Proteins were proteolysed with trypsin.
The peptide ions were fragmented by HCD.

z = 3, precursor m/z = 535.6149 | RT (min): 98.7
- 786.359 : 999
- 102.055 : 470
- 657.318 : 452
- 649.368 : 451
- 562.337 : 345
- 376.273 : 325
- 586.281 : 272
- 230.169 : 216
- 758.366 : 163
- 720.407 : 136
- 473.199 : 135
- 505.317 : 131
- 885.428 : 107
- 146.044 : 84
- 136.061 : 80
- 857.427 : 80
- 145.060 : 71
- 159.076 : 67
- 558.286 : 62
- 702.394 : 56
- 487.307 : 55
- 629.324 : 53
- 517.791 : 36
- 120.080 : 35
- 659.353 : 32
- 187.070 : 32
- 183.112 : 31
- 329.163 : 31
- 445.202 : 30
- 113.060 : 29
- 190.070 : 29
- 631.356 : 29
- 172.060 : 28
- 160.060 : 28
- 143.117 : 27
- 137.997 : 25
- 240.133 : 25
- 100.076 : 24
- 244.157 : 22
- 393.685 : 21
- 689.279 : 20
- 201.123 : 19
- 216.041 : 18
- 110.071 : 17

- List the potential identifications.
  [TMT6plex]-Y[Phospho]LAEVASGEK[TMT6plex] (confidence 0.99)

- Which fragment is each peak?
  376.273 y1+, 505.317 y2+, 562.337 y3+, 649.368 y4+, 720.407 y5+, 473.199 b1+, 586.281 b2+, 657.318 b3+, 786.359 b4+, 885.428 b5+, 487.307 y2-H2O+, 244.157 y2-H2O++, 631.356 y4-H2O+, 702.394 y5-H2O+, 445.202 a1+, 558.286 a2+, 629.324 a3+, 758.366 a4+, 857.427 a5+, 145.060 int(SG), 159.076 int(AS), 187.070 int(GE), 102.055 imm E, 216.041 imm Y(ph), 230.169 tag ion